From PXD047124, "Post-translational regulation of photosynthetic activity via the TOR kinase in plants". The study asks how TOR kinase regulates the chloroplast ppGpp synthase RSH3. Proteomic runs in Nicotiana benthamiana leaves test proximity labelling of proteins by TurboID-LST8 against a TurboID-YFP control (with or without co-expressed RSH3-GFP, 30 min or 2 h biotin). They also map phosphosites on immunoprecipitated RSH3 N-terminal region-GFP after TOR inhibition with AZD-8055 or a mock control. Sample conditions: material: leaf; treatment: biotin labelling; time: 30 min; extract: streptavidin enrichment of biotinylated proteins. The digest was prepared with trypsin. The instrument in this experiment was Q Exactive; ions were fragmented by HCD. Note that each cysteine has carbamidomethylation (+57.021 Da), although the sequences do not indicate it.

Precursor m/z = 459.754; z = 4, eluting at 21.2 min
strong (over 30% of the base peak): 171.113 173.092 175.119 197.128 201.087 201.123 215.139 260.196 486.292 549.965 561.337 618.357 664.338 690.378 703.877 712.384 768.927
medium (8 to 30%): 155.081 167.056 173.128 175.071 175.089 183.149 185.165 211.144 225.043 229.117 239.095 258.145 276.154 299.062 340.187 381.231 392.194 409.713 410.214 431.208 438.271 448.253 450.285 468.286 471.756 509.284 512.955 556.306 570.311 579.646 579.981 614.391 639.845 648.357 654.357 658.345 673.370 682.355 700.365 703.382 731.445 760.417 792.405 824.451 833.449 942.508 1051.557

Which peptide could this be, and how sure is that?
VAEIQRPGENQKPLEK (confidence 99%)

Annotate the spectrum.
mz,ion
171.113,b2
258.145,y2-H2O
276.154,y2
340.187,int(PLE)
468.286,y4-H2O
486.292,y4
512.955,y13+++
570.311,y10++
579.646,y15+++
579.981,y15+++ iso1
614.391,y5
639.845,y11-NH3++
648.357,y11++
703.382,y12-H2O++
703.877,y12-NH3++
712.384,y12++
760.417,y13-NH3++
768.927,y13++
824.451,y14-H2O++
833.449,y14++

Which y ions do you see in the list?
y2, y4, y5, y10, y11, y12, y13, y14 and y15.